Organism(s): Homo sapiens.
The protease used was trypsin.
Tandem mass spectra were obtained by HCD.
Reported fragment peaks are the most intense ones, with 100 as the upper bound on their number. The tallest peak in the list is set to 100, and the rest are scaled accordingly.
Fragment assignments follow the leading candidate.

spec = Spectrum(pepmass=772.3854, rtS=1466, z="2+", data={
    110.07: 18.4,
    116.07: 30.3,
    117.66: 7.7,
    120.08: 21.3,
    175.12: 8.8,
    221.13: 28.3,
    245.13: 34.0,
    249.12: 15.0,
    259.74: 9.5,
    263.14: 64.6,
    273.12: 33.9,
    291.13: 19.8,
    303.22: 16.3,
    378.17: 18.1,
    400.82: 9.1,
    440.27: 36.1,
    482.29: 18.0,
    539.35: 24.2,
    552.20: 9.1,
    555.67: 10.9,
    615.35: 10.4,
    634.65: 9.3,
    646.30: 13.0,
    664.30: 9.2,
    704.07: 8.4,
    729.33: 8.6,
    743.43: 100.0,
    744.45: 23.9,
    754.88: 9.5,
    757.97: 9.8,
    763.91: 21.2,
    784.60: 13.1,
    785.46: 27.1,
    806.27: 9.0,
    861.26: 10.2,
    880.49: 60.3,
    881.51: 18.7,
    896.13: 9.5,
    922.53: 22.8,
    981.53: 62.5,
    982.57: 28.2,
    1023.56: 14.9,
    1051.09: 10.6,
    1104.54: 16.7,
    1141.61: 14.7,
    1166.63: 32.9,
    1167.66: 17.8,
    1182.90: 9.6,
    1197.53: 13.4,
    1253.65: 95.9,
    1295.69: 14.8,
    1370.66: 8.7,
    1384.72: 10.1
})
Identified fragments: y2 = 303.22, y3 = 440.27, y4 = 539.35, y6 = 743.43, y7 = 880.49, y8 = 981.53, y10 = 1166.63, y11 = 1253.65, b2 = 291.13, b3 = 378.17, b6 = 664.30, b2-18 = 273.12, b6-18 = 646.30, a1 = 116.07, a2 = 263.14, immonium H = 110.07, immonium F = 120.08
Interpretation: [+42.0106]-TFSGQTHGFVHRK
Est. probability: 0.90
Modified residues: acetylation on the N-terminus
Molecular formula: C69H102N22O19
Calculated mass: 1542.7692 Da
Error: -8.4 ppm
Matched intensity: 56%
Order not fixed by the main ion series: T1-F2, G4-Q5, G8-F9, R12-K13